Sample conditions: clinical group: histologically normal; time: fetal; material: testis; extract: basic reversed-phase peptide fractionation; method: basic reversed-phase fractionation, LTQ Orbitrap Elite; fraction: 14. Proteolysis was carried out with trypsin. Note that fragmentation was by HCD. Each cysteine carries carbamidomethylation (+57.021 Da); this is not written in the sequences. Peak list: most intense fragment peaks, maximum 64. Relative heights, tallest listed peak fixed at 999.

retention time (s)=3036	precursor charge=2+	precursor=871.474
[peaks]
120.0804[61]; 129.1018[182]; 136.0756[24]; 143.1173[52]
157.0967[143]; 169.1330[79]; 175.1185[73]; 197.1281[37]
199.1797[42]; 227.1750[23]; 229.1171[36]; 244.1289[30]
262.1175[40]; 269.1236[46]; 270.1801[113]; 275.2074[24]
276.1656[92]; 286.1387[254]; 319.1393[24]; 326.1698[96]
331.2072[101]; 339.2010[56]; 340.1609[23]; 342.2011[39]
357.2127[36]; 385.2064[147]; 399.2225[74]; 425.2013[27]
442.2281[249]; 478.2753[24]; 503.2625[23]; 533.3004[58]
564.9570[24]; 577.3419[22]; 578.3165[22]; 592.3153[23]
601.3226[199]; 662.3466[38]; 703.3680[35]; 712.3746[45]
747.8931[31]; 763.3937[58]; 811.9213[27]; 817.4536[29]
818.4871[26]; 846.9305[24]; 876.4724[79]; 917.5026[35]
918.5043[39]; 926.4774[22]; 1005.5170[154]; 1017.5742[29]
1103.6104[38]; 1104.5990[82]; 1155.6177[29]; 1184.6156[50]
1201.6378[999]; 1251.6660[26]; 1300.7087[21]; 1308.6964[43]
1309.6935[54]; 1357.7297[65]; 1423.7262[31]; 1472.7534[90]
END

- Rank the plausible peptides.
  (+43.01)-IIDGVPVEITEKETR
Probability: 99%

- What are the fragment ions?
  1201.64 = y10 | 286.14 = internal IDG | 442.23 = b4 | 601.32 = y10(2+) | 129.10 = a1 | 1005.52 = y8 | 385.21 = b3 | 157.10 = b1 | 270.18 = b2 | 326.17 = internal PVE | 276.17 = y2 | 1472.75 = y13 | 876.47 = y7 | 169.13 = internal VP-CO | 175.12 = y1 | 1357.73 = y12 | 763.39 = y6 | 533.30 = y4 | 1184.62 = y10-NH3 | 342.20 = internal VEI | 662.35 = y5 | 197.13 = internal VP | 357.21 = a3 | 229.12 = internal ID | 592.32 = y10-H2O(2+) | 503.26 = y8(2+) | 1300.71 = y11

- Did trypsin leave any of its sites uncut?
  1 missed: after K12.